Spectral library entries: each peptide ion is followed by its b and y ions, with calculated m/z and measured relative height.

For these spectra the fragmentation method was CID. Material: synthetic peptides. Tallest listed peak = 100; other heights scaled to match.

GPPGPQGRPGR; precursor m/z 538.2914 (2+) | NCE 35
155.081 6 b2
175.119 17 y1
232.140 1 y2
252.134 6 b3
309.156 16 b4
329.193 100 y3
384.217 36 y7++
406.208 3 b5
412.728 12 y8++
422.725 4 b9++
451.236 3 b10++
461.254 96 y9++
485.294 6 y4
509.781 55 y10++
542.316 3 y5
591.289 4 b7
670.374 4 y6
747.390 92 b8
767.427 25 y7
824.449 82 y8
901.464 29 b10
921.501 77 y9

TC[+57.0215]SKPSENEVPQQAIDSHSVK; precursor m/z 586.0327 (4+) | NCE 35
262.086 7 b2
333.213 1 y3
336.669 2 y6++
349.118 1 b3
393.211 4 y7++
395.674 1 b7++
403.879 8 y11+++
428.730 4 y8++
436.902 2 y12+++
470.272 2 y4
477.213 4 b4
492.759 2 y9++
517.216 18 b9++
517.930 4 y14+++
557.304 9 y5
560.944 6 y15+++
566.751 20 b10++
574.265 7 b5
605.315 65 y11++
615.277 2 b11++
622.306 6 y17+++
654.849 10 y12++
661.297 2 b6
665.004 5 y18+++
670.306 2 b18+++
672.331 14 y6
679.306 4 b12++
694.015 100 y19+++
699.316 1 b19+++
719.370 5 y13++
743.336 3 b13++
747.359 5 y20+++
776.392 6 y14++
778.854 3 b14++
785.415 16 y7
790.340 3 b7
856.452 10 y8
932.955 15 y17++
984.511 4 y9
1033.426 4 b9
1132.494 4 b10
1209.622 1 y11

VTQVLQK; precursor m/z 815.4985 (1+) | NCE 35
275.171 17 y2
329.182 54 b3
388.255 74 y3
428.250 68 b4
487.324 50 y4
541.334 100 b5
615.382 28 y5
669.393 72 b6
716.430 20 y6

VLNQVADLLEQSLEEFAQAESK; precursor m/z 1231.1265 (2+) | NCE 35
363.187 4 y3
434.225 23 y4
455.261 4 b4
554.330 7 b5
562.283 26 y5
625.367 9 b6
633.320 40 y6
740.394 12 b7
748.349 1 y13++
780.389 49 y7
804.891 2 y14++
853.478 24 b8
909.431 61 y8
954.465 1 y17++
966.562 48 b9
1004.000 1 y18++
1038.474 61 y9
1068.029 3 y19++
1095.604 40 b10
1125.050 4 y20++
1151.558 42 y10
1181.592 2 y21++
1238.590 23 y11
1310.695 14 b12
1366.649 50 y12
1423.779 9 b13
1495.691 100 y13
1552.822 24 b14
1608.775 51 y14
1681.864 18 b15
1721.859 16 y15
1828.933 17 b16
1836.886 19 y16
1899.970 16 b17
1907.923 25 y17

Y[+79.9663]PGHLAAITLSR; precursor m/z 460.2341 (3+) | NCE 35
175.119 3 y1
238.645 15 y4++
262.151 20 y2
295.187 16 y5++
330.706 4 y6++
341.090 2 b2
360.149 13 b6++
375.235 36 y3
395.668 21 b7++
398.111 1 b3
422.766 1 y8++
452.210 100 b8++
476.283 80 y4
502.734 37 b9++
519.806 7 y10++
535.170 1 b4
559.276 11 b10++
568.333 4 y11++
589.367 9 y5
602.792 4 b11++
648.254 1 b5
660.404 7 y6
719.291 8 b6
790.328 21 b7
903.412 10 b8
1004.460 1 b9